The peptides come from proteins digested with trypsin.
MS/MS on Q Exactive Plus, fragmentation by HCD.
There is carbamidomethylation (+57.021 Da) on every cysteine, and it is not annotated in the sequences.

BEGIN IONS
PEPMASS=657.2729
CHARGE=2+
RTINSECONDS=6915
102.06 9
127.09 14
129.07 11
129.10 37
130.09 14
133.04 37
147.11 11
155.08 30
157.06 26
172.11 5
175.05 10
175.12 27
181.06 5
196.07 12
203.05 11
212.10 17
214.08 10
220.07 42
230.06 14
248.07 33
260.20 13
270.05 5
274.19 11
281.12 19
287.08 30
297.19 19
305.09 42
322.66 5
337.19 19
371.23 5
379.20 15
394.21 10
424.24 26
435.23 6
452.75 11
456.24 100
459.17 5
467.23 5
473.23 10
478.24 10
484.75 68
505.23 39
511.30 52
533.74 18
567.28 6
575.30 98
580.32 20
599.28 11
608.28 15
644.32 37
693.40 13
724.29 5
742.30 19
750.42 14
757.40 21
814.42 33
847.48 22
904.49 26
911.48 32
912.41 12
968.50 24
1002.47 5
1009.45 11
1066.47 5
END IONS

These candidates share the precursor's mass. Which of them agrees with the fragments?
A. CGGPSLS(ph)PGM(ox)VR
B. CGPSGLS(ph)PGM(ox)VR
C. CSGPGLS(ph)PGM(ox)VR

C, peptide CSGPGLS(ph)PGM(ox)VR. Matched b and y fragment ions: 6 for A, 7 for B and 13 for C.

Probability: 99%
Peak labels: 127.09 (internal GP-CO), 133.04 (a1), 155.08 (internal GP), 175.12 (y1), 212.10 (internal GPG), 220.07 (a2), 230.06 (b2-H2O), 248.07 (b2), 274.19 (y2), 287.08 (b3-H2O), 305.09 (b3), 322.66 (y6-H3PO4++), 379.20 (y7-H3PO4++), 456.24 (y9-H3PO4++), 459.17 (b5), 473.23 (y9-CH4SO++), 478.24 (y4), 484.75 (y10-H3PO4++), 505.23 (y9++), 511.30 (y5-CH4SO), 533.74 (y10++), 575.30 (y5), 608.28 (parent-H3PO4++), 644.32 (y6-H3PO4), 724.29 (y6-H2O), 742.30 (y6), 757.40 (y7-H3PO4), 814.42 (y8-H3PO4), 911.48 (y9-H3PO4), 912.41 (y8), 968.50 (y10-H3PO4), 1002.47 (y10-CH4SO), 1009.45 (y9), 1066.47 (y10)